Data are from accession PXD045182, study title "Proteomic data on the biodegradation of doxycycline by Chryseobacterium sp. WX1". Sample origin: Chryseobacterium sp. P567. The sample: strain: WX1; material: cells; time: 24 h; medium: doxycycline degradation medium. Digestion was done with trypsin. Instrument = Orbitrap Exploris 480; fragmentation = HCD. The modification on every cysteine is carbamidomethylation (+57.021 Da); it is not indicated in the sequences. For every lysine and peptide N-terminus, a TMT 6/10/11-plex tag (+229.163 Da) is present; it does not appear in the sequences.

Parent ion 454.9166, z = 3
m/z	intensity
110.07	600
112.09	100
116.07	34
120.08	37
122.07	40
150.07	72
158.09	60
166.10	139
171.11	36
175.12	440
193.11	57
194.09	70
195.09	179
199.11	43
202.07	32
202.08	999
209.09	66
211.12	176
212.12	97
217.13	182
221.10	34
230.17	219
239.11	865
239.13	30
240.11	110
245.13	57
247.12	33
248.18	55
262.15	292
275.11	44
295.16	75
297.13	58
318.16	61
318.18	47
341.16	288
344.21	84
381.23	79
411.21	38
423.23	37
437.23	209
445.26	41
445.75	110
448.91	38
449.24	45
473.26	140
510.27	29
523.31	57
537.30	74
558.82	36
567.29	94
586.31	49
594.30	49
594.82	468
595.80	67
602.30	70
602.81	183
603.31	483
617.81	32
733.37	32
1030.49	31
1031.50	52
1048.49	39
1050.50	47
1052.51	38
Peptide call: NEENKDR
Match probability: 95%
Theoretical neutral mass: 1361.7305 Da | Mass error: -1.8 ppm | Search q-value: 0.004 | Order not fixed by the main ion series: N4-K5
Peak assignments:
  594.82 b6++
  175.12 y1+
  230.17 tag ion
  437.23 y5-NH3++
  473.26 b2+
  445.75 y5++
  112.09 immonium R-NH3
  344.21 b1+
  381.23 y4++
  537.30 b5++
  602.30 b3+
  158.09 y1-NH3+
  586.31 b6-NH3++
  449.24 prec-NH3+++
  445.26 a2+
  448.91 prec-H2O+++
  510.27 y6++